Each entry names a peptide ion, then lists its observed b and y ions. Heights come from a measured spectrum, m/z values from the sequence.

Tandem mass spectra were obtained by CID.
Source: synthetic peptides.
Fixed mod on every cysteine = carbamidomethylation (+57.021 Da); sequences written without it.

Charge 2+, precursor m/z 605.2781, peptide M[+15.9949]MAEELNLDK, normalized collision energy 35
262.140 126 y2+
279.083 241 b2+
301.679 23 y5++
350.120 287 b3+
375.224 161 y3+
430.722 34 y7++
466.240 69 y8++
479.163 195 b4+
489.267 287 y4+
531.760 115 y9++
721.290 115 b6+
731.393 321 y6+
835.332 103 b7+
860.436 838 y7+
931.473 999 y8+
948.417 92 b8+
1062.514 115 y9+
1063.443 161 b9+

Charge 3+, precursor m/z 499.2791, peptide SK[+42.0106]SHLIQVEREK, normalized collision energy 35
216.632 10 y3++
258.145 80 b2+
298.164 20 b5++
330.687 20 y5++
345.177 40 b3+
354.706 20 b6++
394.717 30 y6++
418.735 60 b7++
432.257 40 y3+
451.259 80 y7++
468.269 20 b8++
482.236 70 b4+
507.801 10 y8++
532.790 10 b9++
561.299 110 y4+
576.330 70 y9++
595.320 80 b5+
610.841 90 b10++
619.846 999 y10++
660.367 170 y5+
675.362 130 b11++
704.899 20 y11++
708.404 90 b6+
788.426 90 y6+
836.462 40 b7+
901.510 20 y7+
1014.594 10 y8+

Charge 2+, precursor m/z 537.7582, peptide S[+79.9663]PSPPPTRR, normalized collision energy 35
352.090 40 b3+
362.217 200 y6++
405.733 340 y7++
454.259 999 y8++
529.320 220 y4+
723.426 70 y6+

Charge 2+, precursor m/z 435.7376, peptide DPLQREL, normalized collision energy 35
132.102 50 y1+
213.087 340 b2+
261.145 20 y2+
305.669 20 b5++
326.171 330 b3+
329.698 659 y5++
370.190 320 b6++
378.224 370 y6++
417.246 430 y3+
454.230 130 b4+
545.304 699 y4+
610.331 70 b5+
658.388 999 y5+
739.373 190 b6+

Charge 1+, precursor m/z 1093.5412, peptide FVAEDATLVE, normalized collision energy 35
532.298 20 y5+
562.251 40 b5+
633.288 30 b6+
647.325 40 y6+
734.336 70 b7+
776.367 40 y7+
847.420 629 b8+
946.488 999 b9+

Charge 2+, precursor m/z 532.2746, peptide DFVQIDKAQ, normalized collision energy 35
218.114 72 y2+
263.103 536 b2+
346.208 116 y3+
351.693 58 y6++
362.171 449 b3+
401.227 521 y7++
423.721 188 b7++
459.240 72 b8++
461.235 854 y4+
474.761 58 y8++
490.230 304 b4+
574.320 767 y5+
603.314 463 b5+
702.378 999 y6+
718.341 116 b6+
801.446 304 y7+
846.436 319 b7+
917.473 434 b8+

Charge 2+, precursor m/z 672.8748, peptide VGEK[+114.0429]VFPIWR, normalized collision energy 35
286.140 20 b3+
314.177 10 b5++
361.198 110 y2+
474.282 40 y3+
528.278 260 b4+
530.309 210 y7++
571.335 999 y4+
585.819 180 b9++
594.830 70 y8++
623.341 160 y9++
627.346 490 b5+
718.404 869 y5+
774.414 519 b6+
817.472 440 y6+
871.467 20 b7+
984.551 100 b8+
1059.610 40 y7+
1170.631 80 b9+

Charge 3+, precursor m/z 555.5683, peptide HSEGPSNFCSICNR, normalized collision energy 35
175.119 18 y1+
225.098 18 b2+
281.642 70 y4++
289.162 158 y2+
298.127 18 b6++
325.158 105 y5++
355.149 53 b7++
405.173 333 y6++
411.162 70 b4+
428.683 701 b8++
449.193 754 y3+
478.707 263 y7++
508.215 53 b5+
508.698 666 b9++
535.729 105 y8++
562.277 193 y4+
595.247 158 b6+
608.756 368 b11++
627.771 18 y10++
649.309 999 y5+
688.772 228 b12++
709.290 596 b7+
720.803 35 y12++
745.793 123 b13++
764.319 18 y13++
809.339 579 y6+
856.358 228 b8+
956.408 53 y7+
1016.389 53 b9+
1103.421 35 b10+

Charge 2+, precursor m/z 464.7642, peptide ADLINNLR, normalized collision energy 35
175.119 50 y1+
187.071 40 b2+
288.203 70 y2+
300.155 260 b3+
371.732 529 y6++
402.246 100 y3+
413.239 260 b4+
429.246 50 y7++
516.289 999 y4+
527.282 40 b5+
629.373 460 y5+
641.325 30 b6+
742.457 140 y6+
754.409 30 b7+

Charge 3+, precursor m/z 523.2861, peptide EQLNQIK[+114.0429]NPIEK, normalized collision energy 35
243.650 80 y4++
258.108 40 b2+
276.155 30 y2+
300.671 30 y5++
389.239 20 y3+
421.740 879 y6++
478.282 390 y7++
484.762 60 b7++
485.235 110 b4+
486.292 230 y4+
542.311 150 y8++
599.333 999 y9++
600.335 619 y5+
613.294 20 b5+
655.875 390 y10++
711.373 40 b11++
719.904 20 y11++
726.378 140 b6+
842.473 30 y6+

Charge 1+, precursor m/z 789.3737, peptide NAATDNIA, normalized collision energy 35
358.172 20 b4+
473.199 40 b5+
533.257 40 y5+
587.242 80 b6+
604.294 60 y6+
700.326 999 b7+